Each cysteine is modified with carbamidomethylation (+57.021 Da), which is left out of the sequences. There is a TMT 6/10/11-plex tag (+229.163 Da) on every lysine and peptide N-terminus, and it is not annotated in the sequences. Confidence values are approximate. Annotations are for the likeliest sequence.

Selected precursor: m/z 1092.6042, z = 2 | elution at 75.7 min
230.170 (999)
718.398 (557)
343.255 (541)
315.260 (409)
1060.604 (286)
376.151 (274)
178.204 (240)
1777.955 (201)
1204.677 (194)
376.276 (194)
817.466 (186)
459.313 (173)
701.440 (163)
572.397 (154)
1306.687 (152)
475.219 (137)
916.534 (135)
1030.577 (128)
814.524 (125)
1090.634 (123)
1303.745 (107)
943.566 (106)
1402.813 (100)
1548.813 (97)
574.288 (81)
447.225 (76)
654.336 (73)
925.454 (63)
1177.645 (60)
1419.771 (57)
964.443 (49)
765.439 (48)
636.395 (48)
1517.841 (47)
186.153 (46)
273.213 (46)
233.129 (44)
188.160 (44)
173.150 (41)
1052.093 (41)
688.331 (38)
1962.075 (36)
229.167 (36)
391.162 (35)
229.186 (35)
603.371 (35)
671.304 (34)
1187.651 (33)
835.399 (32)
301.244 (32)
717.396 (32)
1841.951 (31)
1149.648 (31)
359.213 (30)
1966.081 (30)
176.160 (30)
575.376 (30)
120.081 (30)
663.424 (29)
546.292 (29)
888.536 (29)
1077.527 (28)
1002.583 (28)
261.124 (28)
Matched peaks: 120.081: immonium F | 230.170: whole tag | 315.260: a1 | 343.255: b1 | 376.151: int. PYD | 376.276: y1 | 391.162: int. NFE | 459.313: y2-CH4SO | 475.219: int. PYDV | 572.397: y3-CH4SO | 574.288: int. PYDVV | 575.376: a3 | 603.371: b3 | 636.395: y3 | 688.331: int. PYDVVN | 701.440: y4-CH4SO | 718.398: b4 | 765.439: y4 | 814.524: y5-CH4SO | 817.466: b5 | 888.536: a6 | 916.534: b6 | 943.566: y6-CH4SO | 1002.583: a7 | 1030.577: b7 | 1060.604: precursor-CH4SO++ | 1090.634: y7-CH4SO | 1149.648: a8 | 1177.645: b8 | 1204.677: y8-CH4SO | 1303.745: y9-CH4SO | 1306.687: b9 | 1402.813: y10-CH4SO | 1419.771: b10 | 1517.841: y11-CH4SO | 1548.813: b11 | 1777.955: y13-CH4SO | 1841.951: y13
Call: LPYDVVNFEIELM[Oxidation]K
Confidence: 99%
Modifications: oxidation on M13 | Formula: C96[13C]8H164N18[15N]2O28S | Calculated monoisotopic mass: 2183.1954 Da | Mass error: -0.7 ppm | Matched intensity: 83% | Cleavages seen: 11 of 13 | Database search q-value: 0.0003 | Protein match: Dihydropyrimidine dehydrogenase [NADP(+)] (Dpyd, Q8CHR6) | Residues: 236-249 | Taxon: Mus musculus | Neutral mass: 2183.194 Da

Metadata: Organism(s): Mus musculus. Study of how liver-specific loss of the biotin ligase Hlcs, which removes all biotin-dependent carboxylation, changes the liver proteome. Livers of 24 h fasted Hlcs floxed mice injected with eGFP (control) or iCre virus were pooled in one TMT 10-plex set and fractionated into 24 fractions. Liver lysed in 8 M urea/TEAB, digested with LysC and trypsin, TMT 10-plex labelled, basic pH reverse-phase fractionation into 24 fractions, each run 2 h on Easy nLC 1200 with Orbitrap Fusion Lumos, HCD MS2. Conditions of this sample: run type: fraction series; material: liver; genotype: Hlcs floxed; time: 24 h fasted; tmt mix: eGFP-injected control and iCre-injected Hlcs liver knockout; fraction: 9. The digesting enzyme was trypsin. The peptide ions were fragmented by HCD; the mass spectrometer was Orbitrap Fusion Lumos.